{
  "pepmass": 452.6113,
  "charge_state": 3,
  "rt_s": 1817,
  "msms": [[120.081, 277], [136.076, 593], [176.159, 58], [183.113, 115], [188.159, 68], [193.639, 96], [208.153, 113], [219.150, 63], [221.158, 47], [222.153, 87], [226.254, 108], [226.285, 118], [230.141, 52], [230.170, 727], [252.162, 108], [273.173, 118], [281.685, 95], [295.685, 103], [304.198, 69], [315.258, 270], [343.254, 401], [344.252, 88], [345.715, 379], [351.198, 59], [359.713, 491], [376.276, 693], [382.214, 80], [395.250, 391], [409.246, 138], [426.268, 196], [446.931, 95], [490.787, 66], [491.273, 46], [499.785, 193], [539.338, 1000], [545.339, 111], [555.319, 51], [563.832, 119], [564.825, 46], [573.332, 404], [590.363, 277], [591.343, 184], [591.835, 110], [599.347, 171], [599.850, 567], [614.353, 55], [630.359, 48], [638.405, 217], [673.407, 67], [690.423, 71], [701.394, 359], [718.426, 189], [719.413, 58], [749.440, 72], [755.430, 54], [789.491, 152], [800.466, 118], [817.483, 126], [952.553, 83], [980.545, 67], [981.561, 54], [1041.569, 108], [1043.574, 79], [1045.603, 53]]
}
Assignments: 120.081 = imm. F, 136.076 = imm. Y, 193.639 = b1 2+, 222.153 = b2 2+, 230.170 = intact tag, 295.685 = b3 2+, 351.198 = b4-NH3 2+, 359.713 = b4 2+, 376.276 = y1, 409.246 = b5 2+, 426.268 = b2-NH3, 446.931 = parent-NH3 3+, 490.787 = b6 2+, 539.338 = y2, 573.332 = b3-NH3, 590.363 = b3, 638.405 = y3, 690.423 = a4, 701.394 = b4-NH3, 718.426 = b4, 749.440 = y4-NH3, 789.491 = a5, 800.466 = b5-NH3, 817.483 = b5, 952.553 = a6, 980.545 = b6
Sequence: (+229.16)-RGFQVYK(+229.16)
Estimated confidence: very strong
Chemical formula: C58[13C]8H104N14[15N]2O14
Matched intensity: 58%
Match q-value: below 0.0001
From protein: Cytochrome c1, heme protein, mitochondrial (CYC1, P08574)
Position in protein: 112-118
Taxon: Homo sapiens
Residues the ladder does not order: none

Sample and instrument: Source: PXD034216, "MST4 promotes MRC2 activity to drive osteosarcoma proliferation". The biological material was derived from Homo sapiens. Sample conditions: strain: SaOS-2; material: osteosarcoma cells; tmt mix: MST4 overexpression and empty vector control, three replicates each. Digest: trypsin. Setup: Orbitrap Fusion, HCD.